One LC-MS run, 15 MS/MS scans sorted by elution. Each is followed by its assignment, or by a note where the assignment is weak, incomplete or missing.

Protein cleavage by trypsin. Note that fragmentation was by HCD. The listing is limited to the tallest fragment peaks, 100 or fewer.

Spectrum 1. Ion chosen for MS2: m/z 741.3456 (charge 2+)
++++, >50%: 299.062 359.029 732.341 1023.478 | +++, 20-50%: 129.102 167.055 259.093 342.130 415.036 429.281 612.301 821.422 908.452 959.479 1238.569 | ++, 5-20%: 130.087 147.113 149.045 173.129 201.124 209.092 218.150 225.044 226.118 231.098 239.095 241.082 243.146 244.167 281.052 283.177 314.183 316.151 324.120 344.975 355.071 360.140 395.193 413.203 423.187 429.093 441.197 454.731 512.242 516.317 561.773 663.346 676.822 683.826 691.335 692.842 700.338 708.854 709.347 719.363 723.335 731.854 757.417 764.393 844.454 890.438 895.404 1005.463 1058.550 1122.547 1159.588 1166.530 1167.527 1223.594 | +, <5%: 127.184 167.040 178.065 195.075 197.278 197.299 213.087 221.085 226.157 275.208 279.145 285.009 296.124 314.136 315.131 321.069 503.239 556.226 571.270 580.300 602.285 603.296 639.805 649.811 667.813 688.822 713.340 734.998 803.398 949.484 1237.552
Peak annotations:
129.102: y1-H2O+
130.087: y1-NH3+
147.113: y1+
173.129: int. TV-CO
201.124: int. TV
231.098: a2+
241.082: b2-H2O+
259.093: b2+
275.208: y2+
283.177: int. PGK
316.151: int. TVD
342.130: b3-H2O+
360.140: b3+
429.281: y4+
441.197: b4-H2O+
454.731: y9++
503.239: y10-H2O++
512.242: y10++
516.317: y5+
556.226: b5-H2O+
561.773: y11++
580.300: y12-CH4SO++
603.296: y12-H2O++
612.301: y12++
663.346: y6+
667.813: y13-H2O++
676.822: y13++
709.347: precursor-CH4SO++
732.341: precursor-H2O++
757.417: y8-CH4SO+
764.393: y7+
821.422: y8+
844.454: y9-CH4SO+
890.438: y9-H2O+
908.452: y9+
959.479: y10-CH4SO+
1005.463: y10-H2O+
1023.478: y10+
1058.550: y11-CH4SO+
1122.547: y11+
1223.594: y12+
Leading candidate: EETVDSGTM[Oxidation]SPGKK, probability 99%
Chemical formula: C59H100N16O26S; Bond coverage: 12 of 13; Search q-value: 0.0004; Termini: one end was not made by the enzyme

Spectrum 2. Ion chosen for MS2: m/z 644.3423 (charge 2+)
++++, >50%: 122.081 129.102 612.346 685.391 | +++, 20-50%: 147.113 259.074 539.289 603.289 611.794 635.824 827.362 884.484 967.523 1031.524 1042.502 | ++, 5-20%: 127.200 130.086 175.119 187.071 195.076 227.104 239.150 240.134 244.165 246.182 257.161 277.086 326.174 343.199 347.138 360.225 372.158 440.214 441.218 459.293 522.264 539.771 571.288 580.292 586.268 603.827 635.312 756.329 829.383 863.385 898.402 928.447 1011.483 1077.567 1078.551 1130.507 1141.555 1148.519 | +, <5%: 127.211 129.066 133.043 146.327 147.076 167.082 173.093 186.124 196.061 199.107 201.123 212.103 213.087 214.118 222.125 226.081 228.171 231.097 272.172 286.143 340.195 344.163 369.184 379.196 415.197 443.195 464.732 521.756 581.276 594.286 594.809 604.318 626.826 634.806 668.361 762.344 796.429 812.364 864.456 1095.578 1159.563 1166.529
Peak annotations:
129.102: y1-H2O+
130.086: y1-NH3+
147.113: y1+
228.171: y2-H2O+
239.150: b2-H2O+
240.134: b2-NH3+
246.182: y2+
257.161: b2+
326.174: int. PEV
340.195: b3-CH4SO+
343.199: y6++
347.138: int. QM[Oxidation]A
360.225: y3+
415.197: b7++
440.214: int. PEVN
459.293: y4+
464.732: b8++
521.756: b9++
571.288: b10++
580.292: y10++
586.268: b5-NH3+
603.289: b5+
635.824: precursor-NH3++
668.361: y6-NH3+
685.391: y6+
796.429: y7-NH3+
812.364: b7-NH3+
829.383: b7+
864.456: b8-CH4SO+
884.484: y8+
928.447: b8+
967.523: y9-CH4SO+
1031.524: y9+
1042.502: b9+
1077.567: b10-CH4SO+
1095.578: y10-CH4SO+
1141.555: b10+
1159.563: y10+
Leading candidate: KQM[Oxidation]AQPEVNVK, probability 99%
Chemical formula: C54H94N16O18S; Bond coverage: 8 of 10; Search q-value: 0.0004; Termini: one end was not made by the enzyme

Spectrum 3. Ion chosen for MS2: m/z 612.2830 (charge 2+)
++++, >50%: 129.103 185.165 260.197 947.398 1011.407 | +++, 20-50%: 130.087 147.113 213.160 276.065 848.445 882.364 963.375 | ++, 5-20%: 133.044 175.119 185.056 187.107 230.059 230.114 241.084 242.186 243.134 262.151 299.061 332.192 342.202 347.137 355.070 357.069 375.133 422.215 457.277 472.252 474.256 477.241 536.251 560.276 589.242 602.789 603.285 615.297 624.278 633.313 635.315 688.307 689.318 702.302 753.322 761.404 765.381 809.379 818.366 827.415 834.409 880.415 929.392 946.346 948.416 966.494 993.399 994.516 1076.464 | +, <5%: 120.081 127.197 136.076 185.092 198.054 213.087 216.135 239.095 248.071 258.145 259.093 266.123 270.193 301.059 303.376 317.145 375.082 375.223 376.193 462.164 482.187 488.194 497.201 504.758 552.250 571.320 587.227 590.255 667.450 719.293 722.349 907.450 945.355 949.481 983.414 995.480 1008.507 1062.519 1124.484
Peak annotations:
129.103: y1-H2O+
130.087: y1-NH3+
133.044: a1+
147.113: y1+
242.186: y2-H2O+
248.071: a2+
260.197: y2+
276.065: b2+
347.137: a3+
375.133: b3+
375.223: y3+
462.164: b4+
474.256: y8++
482.187: b8++
590.255: b5+
602.789: precursor-H2O++
615.297: y5-H2O+
633.313: y5+
719.293: b6+
761.404: y6+
848.445: y7+
945.355: b8-H2O+
946.346: b8-NH3+
963.375: b8+
1062.519: y9+
1076.464: b9+
Leading candidate: C[Carbamidomethyl]DVSKEEDIK with an M+1 precursor, probability 99%
Chemical formula: C49H83N13O21S; Bond coverage: 9 of 9; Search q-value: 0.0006

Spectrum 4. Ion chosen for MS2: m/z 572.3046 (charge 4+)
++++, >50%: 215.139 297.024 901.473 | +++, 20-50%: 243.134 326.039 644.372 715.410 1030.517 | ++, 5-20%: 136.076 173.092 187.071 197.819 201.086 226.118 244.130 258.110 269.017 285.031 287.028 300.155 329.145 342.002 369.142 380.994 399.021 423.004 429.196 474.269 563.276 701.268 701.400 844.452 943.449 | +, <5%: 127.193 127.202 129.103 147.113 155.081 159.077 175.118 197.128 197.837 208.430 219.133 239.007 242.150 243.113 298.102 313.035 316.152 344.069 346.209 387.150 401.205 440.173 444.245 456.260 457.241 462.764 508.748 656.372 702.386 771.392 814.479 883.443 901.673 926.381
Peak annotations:
129.103: y1-H2O+
147.113: y1+
173.092: a2+
201.086: b2+
242.150: int. AAV
244.130: a3+
258.110: int. GEA
300.155: int. IEG
329.145: int. EAQ
346.209: y3+
387.150: int. EGEA
429.196: int. IEGE
456.260: y4-H2O+
457.241: y4-NH3+
474.269: y4+
644.372: y6+
715.410: y7+
844.452: y8+
901.473: y9+
1030.517: y10+
Leading candidate: AEAQSRAEAARIEGEAAVQQAK with an M+2 precursor, probability 90%
Chemical formula: C93H158N32O35; Bond coverage: 9 of 21; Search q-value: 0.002

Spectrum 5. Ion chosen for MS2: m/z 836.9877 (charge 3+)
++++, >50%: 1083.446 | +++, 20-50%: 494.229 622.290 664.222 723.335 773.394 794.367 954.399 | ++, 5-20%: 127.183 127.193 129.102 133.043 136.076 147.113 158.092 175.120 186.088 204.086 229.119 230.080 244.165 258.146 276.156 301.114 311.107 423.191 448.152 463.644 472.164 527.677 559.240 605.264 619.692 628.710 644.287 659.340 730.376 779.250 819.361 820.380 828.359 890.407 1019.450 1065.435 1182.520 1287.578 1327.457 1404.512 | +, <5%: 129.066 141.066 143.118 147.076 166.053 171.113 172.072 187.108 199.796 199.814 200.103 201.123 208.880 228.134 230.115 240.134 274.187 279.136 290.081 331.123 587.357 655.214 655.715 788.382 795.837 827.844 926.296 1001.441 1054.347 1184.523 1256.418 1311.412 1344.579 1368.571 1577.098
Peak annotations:
129.102: y1-H2O+
133.043: imm C(cam)
143.118: int. AV-CO
147.113: y1+
158.092: a2+
171.113: int. AV
186.088: b2+
200.103: int. QA
201.123: int. VE-CO
229.119: int. VE
230.115: int. TQ
258.146: y2-H2O+
276.156: y2+
290.081: int. EC[Carbamidomethyl]
301.114: b3+
331.123: int. QSD
423.191: y3+
494.229: y4+
605.264: y5-NH3+
622.290: y5+
659.340: y6-CH4SO+
723.335: y6+
730.376: y7-CH4SO+
794.367: y7+
890.407: y8-CH4SO+
926.296: b8+
954.399: y8+
1019.450: y9-CH4SO+
1054.347: b9+
1065.435: y9-H2O+
1083.446: y9+
1182.520: y10+
1256.418: b11+
1327.457: b12+
1368.571: y12+
Leading candidate: NADMSEDM[Dioxidation]QSDAVEC[Carbamidomethyl]ATQAM[Oxidation]EK, probability 50%; else NADM[Dioxidation]SEDMQSDAVEC[Carbamidomethyl]ATQAM[Oxidation]EK, probability 35%
Too few site-determining ions to place the modification firmly.

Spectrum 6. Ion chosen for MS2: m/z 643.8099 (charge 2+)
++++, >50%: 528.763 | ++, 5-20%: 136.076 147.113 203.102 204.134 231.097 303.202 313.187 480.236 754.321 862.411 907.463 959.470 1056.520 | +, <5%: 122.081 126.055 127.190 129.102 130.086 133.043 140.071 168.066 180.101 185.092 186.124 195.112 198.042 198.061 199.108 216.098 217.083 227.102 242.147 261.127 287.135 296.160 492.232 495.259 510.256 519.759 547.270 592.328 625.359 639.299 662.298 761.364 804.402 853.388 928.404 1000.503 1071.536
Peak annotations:
129.102: y1-H2O+
130.086: y1-NH3+
147.113: y1+
186.124: y2-H2O+
195.112: int. PP
199.108: int. PT
203.102: a2+
204.134: y2+
227.102: int. EP
231.097: b2+
296.160: int. PPT
303.202: y3+
480.236: y9++
510.256: int. PPTVD
519.759: y10-H2O++
528.763: y10++
547.270: y5+
639.299: int. PPTVDE
662.298: y6+
761.364: y7+
862.411: y8+
959.470: y9+
1056.520: y10+
Leading candidate: TEPPTVDEDVGK, probability 99%
Chemical formula: C54H87N13O23; Bond coverage: 9 of 11; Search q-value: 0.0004; Termini: one end was not made by the enzyme

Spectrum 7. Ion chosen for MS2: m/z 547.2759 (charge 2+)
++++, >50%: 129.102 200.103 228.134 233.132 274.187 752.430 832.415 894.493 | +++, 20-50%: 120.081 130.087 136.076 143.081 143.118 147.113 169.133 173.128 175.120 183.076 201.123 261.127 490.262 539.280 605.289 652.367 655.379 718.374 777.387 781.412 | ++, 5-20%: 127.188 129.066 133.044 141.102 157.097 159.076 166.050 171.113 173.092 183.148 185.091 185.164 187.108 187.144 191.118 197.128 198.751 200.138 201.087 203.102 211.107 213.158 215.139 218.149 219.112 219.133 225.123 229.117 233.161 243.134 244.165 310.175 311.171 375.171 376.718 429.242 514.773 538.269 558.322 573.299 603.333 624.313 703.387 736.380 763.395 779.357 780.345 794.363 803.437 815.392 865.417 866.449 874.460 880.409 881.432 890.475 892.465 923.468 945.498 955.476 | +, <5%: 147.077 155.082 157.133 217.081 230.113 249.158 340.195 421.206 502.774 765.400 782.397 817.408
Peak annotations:
175.120: y1+
197.128: b2-CH4SO+
233.132: a2+
261.127: b2+
274.187: y2+
311.171: b3-CH4SO+
375.171: b3+
490.262: y4+
514.773: precursor-CH4SO++
539.280: b5-CH4SO+
605.289: y5+
718.374: y6+
815.392: y7-NH3+
832.415: y7+
945.498: y8+
Leading candidate: M[Oxidation]LNLDTDVR with an M+1 precursor, probability 99%
Chemical formula: C44H77N13O17S; Bond coverage: 7 of 8; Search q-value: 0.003

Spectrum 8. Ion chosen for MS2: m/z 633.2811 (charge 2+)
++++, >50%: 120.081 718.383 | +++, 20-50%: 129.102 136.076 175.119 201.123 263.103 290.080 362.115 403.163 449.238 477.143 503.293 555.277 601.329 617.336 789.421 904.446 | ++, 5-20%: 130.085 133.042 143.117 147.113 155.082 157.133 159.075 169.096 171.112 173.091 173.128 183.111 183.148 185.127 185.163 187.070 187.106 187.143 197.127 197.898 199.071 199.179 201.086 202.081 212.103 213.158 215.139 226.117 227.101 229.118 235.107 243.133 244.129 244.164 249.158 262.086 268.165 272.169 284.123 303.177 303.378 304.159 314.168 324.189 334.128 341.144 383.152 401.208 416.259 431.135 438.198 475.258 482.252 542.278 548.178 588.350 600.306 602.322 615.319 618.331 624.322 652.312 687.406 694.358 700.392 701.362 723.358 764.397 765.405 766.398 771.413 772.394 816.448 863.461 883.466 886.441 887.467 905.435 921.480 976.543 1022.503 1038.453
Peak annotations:
120.081: imm F
175.119: y1+
303.177: y2+
362.115: b3+
416.259: y3+
477.143: b4+
503.293: y4+
548.178: b5+
600.306: y5-NH3+
617.336: y5+
701.362: y6-NH3+
718.383: y6+
771.413: y7-H2O+
772.394: y7-NH3+
789.421: y7+
886.441: y8-H2O+
904.446: y8+
Leading candidate: C[Pyro-carbamidomethyl]AFDATNSLQR, probability 70%; else anything else, probability 30%

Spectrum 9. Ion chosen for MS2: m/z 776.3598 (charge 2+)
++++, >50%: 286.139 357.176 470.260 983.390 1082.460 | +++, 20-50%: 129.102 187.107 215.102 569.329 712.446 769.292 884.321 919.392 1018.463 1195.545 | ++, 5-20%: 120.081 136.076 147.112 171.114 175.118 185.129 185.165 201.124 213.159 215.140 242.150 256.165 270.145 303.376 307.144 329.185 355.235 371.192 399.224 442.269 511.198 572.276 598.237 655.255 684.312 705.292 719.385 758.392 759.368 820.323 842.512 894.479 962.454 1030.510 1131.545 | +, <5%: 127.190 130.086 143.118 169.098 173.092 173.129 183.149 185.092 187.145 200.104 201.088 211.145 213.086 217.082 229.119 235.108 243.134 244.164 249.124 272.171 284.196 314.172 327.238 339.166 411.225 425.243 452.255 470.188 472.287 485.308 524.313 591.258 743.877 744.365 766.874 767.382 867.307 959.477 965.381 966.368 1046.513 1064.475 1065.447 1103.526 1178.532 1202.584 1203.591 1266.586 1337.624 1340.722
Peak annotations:
129.102: y1-H2O+
130.086: y1-NH3+
143.118: int. VA-CO
147.112: y1+
171.114: int. VA
185.129: int. AL
185.165: int. LV-CO
187.107: a2+
213.159: int. LV
215.102: b2+
242.150: int. VAA
256.165: int. AAL
284.196: int. ALV
286.139: b3+
307.144: y2+
314.172: int. VVD
339.166: b4-H2O+
355.235: int. VAAL
357.176: b4+
442.269: a5+
452.255: b5-H2O+
470.260: b5+
511.198: y4+
569.329: b6+
591.258: y6-CH4SO+
598.237: y5+
655.255: y6+
744.365: precursor-CH4SO++
769.292: y7+
820.323: y8-CH4SO+
884.321: y8+
919.392: y9-CH4SO+
965.381: y9-H2O+
966.368: y9-NH3+
983.390: y9+
1018.463: y10-CH4SO+
1082.460: y10+
1131.545: y11-CH4SO+
1195.545: y11+
1202.584: y12-CH4SO+
1203.591: y12-CH4SO+ iso1
1266.586: y12+
1337.624: y13+
Leading candidate: DVAALVVDNGSGM[Oxidation]C[Carbamidomethyl]K, probability 99%
Chemical formula: C62H106N18O24S2; Bond coverage: 12 of 14; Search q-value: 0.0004; Termini: one end was not made by the enzyme

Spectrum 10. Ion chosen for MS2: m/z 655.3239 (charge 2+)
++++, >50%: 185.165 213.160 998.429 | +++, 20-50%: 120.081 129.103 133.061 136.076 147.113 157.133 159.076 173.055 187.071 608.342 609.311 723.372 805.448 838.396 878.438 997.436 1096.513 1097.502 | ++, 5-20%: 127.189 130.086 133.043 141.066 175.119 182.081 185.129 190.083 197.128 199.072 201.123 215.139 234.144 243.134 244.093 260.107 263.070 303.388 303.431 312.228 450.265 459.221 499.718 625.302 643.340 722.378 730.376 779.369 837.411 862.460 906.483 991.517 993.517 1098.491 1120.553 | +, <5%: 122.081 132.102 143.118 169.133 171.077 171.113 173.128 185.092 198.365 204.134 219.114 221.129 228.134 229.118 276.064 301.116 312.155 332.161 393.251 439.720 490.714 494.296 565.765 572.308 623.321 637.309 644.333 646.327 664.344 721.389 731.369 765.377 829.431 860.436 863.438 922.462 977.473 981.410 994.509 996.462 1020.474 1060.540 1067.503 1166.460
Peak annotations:
120.081: imm F
129.103: y1-H2O+
130.086: y1-NH3+
133.043: imm C(cam)
147.113: y1+
185.165: a2+
213.160: b2+
312.228: b3+
393.251: y3+
450.265: y4+
490.714: y9-H2O++
499.718: y9++
608.342: y6+
646.327: precursor-H2O++
723.372: y7+
838.396: y8+
981.410: y9-NH3+
998.429: y9+
1097.502: y10+
Leading candidate: VLVC[Carbamidomethyl]DN[Deamidated]GTGFVK, probability 99%
Chemical formula: C57H92N14O19S; Bond coverage: 8 of 11; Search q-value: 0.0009

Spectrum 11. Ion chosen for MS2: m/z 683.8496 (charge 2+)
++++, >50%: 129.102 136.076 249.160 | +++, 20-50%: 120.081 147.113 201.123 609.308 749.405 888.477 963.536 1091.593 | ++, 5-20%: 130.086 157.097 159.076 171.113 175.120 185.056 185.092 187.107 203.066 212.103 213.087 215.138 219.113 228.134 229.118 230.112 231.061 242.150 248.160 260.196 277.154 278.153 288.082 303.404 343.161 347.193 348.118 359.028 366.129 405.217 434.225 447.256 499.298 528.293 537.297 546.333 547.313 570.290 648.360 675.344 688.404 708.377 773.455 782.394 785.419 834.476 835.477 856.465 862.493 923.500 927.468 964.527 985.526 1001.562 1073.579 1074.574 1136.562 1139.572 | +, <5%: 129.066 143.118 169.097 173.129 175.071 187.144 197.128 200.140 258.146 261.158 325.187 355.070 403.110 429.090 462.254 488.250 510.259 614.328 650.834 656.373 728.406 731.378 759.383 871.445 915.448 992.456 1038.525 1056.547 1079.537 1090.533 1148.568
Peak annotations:
129.102: y1-H2O+
130.086: y1-NH3+
136.076: imm Y
147.113: y1+
175.071: a2+
185.056: b2-H2O+
203.066: b2+
248.160: y2+
343.161: int. IDN
348.118: b3-H2O+
366.129: b3+
447.256: y4+
773.455: y7+
871.445: y8-NH3+
888.477: y8+
1001.562: y9+
Leading candidate: DSYIDNLVAQTK, probability 99%
Chemical formula: C59H95N15O22; Bond coverage: 7 of 11; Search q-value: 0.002; Termini: one end was not made by the enzyme

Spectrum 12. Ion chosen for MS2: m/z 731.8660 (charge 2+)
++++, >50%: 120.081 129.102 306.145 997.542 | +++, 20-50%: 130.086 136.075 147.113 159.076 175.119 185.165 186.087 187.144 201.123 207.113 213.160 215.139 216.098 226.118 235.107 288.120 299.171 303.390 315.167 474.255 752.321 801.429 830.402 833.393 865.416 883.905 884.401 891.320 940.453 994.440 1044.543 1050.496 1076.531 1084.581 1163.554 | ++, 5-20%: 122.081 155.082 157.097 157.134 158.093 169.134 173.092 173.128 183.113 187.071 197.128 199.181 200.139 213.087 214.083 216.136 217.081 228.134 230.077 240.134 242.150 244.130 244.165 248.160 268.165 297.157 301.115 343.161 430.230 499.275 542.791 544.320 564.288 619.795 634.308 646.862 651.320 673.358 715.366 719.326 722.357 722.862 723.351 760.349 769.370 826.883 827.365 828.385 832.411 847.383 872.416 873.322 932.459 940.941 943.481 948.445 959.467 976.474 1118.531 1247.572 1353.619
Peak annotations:
129.102: y1-H2O+
130.086: y1-NH3+
147.113: y1+
158.093: a2+
186.087: b2+
200.139: y2-H2O+
201.123: y2-NH3+
299.171: b3+
315.167: y3-H2O+
722.357: precursor-H2O++
722.862: precursor-NH3++
752.321: y7+
847.383: y8-H2O+
865.416: y8+
1050.496: y10+
1163.554: y11+
Leading candidate: NAILNAIGTC[Carbamidomethyl]TDAK with an M+1 precursor, probability 35%; else NAILN[Deamidated]AIGTC[Carbamidomethyl]TDAK, probability 15%; else N[Deamidated]AILNAIGTC[Carbamidomethyl]TDAK, probability 5%; else anything else, probability 45%
Deamidation and a 13C precursor both add about 1 Da.

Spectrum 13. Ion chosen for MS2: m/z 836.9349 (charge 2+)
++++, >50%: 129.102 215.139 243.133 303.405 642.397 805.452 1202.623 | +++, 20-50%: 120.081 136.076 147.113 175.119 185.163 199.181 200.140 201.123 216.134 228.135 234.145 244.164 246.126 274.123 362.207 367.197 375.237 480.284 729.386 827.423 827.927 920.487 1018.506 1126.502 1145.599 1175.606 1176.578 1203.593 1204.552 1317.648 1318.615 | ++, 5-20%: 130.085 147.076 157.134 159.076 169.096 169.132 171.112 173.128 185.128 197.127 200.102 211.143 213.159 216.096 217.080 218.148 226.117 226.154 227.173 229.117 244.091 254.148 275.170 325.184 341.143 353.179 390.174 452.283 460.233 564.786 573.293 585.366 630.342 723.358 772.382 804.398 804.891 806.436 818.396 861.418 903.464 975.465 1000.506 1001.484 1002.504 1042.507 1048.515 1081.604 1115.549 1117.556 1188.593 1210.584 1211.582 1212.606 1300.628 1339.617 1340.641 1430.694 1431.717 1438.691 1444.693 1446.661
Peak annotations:
129.102: y1-H2O+
130.085: y1-NH3+
147.113: y1+
200.140: a2+
216.134: y2-H2O+
228.135: b2+
234.145: y2+
630.342: y6+
827.423: precursor-H2O++
827.927: precursor-NH3++
1002.504: y9+
1042.507: b9+
1210.584: b11+
1211.582: b11+ iso1
1339.617: b12+
1438.691: b13+
1444.693: y13+
Leading candidate: NIAEELDRTPAEVSK with an M+1 precursor, probability 45%; else anything else, probability 55%

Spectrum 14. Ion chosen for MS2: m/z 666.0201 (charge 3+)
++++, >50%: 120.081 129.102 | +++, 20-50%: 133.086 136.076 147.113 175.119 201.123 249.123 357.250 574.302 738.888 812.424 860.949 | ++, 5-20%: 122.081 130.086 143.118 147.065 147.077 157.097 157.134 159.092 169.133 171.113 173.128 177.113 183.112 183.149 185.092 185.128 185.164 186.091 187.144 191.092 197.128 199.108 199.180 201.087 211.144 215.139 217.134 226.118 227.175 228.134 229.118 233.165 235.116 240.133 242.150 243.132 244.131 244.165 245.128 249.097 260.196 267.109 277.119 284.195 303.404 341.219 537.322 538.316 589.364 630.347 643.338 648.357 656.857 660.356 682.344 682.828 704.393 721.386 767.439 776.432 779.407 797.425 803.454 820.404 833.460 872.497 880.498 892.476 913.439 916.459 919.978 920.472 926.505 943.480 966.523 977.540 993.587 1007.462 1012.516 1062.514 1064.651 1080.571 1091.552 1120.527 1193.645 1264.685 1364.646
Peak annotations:
129.102: a2+
130.086: y1-NH3+
136.076: imm Y
147.113: y1+
157.097: b2+
226.118: b3-H2O+
244.131: b3+
589.364: y5+
704.393: y6+
797.425: y14++
803.454: y7+
916.459: b18-NH3++
919.978: y17++
920.472: y17++ iso1
966.523: y8+
1080.571: y9+
1193.645: y10+
1264.685: y11+
Leading candidate: GVSSASLEALNYVDSLNKK with an M+1 precursor, probability 99%
Chemical formula: C86H143N23O31; Bond coverage: 11 of 18; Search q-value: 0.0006

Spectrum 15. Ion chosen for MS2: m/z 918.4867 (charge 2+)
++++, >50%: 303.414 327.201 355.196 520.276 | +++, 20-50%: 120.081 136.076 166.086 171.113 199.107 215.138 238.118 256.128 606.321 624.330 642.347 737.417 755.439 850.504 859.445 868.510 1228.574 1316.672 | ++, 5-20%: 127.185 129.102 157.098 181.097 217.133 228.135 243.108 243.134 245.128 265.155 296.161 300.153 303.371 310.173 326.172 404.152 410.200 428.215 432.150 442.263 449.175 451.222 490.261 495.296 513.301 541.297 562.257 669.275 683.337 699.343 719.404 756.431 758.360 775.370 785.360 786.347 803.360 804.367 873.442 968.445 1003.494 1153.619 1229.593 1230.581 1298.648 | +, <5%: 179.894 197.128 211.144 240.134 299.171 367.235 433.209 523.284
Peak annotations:
120.081: imm F
129.102: int. GV-CO
136.076: imm Y
157.098: int. GV
166.086: y1+
171.113: int. GL
181.097: int. PT-H2O
199.107: int. PT
215.138: a2+
228.135: int. GGL
238.118: int. PTG-H2O
243.134: b2+
256.128: int. PTG
265.155: y2+
296.161: b3-H2O+
299.171: int. LAGG
355.196: int. PTGV
410.200: b5-H2O+
428.215: b5+
513.301: a6+
520.276: y5+
523.284: b6-H2O+
541.297: b6+
624.330: b7-H2O+
642.347: b7+
683.337: y6+
737.417: b8-H2O+
755.439: b8+
850.504: b9-H2O+
868.510: b9+
968.445: y10+
1153.619: b13+
1316.672: b14+
Leading candidate: ELAGGLTLIGGGNYPTGVF, probability 99%
Chemical formula: C84H130N20O26; Bond coverage: 10 of 18; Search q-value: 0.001; Termini: one end was not made by the enzyme